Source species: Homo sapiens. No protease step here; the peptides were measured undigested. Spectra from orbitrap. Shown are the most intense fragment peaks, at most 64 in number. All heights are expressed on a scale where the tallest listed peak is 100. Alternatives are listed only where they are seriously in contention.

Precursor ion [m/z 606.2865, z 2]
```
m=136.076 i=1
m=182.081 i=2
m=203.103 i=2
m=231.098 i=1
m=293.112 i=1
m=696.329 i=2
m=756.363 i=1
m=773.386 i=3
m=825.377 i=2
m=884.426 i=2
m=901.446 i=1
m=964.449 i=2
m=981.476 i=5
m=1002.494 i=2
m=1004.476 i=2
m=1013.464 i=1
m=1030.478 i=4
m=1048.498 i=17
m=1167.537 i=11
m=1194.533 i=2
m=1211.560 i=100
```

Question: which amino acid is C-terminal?
It is tyrosine (Y).

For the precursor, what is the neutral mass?
Neutral mass = 2 × (m/z − 1.00728) = 1210.558 Da.

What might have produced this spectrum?
1) TERETRQEY: 0.99

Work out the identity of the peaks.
{"1211.56": "precursor", "981.48": "y7", "1030.48": "b8", "773.39": "b6", "696.33": "y5", "884.43": "b7-NH3", "203.10": "a2", "825.38": "y6", "964.45": "y7-NH3", "182.08": "y1", "1002.49": "a8", "756.36": "b6-NH3", "293.11": "y2-H2O", "901.45": "b7", "1013.46": "b8-NH3", "136.08": "imm. Y", "231.10": "b2"}

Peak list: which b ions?
b2, b6, b7 and b8.

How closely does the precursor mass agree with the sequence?
The mass error is +0.5 ppm, as the calculated m/z is 606.2862.

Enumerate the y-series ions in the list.
y1, y5, y6 and y7.

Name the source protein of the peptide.
V-type proton ATPase subunit H (ATP6V1H, Q9UI12), residues 297 to 305.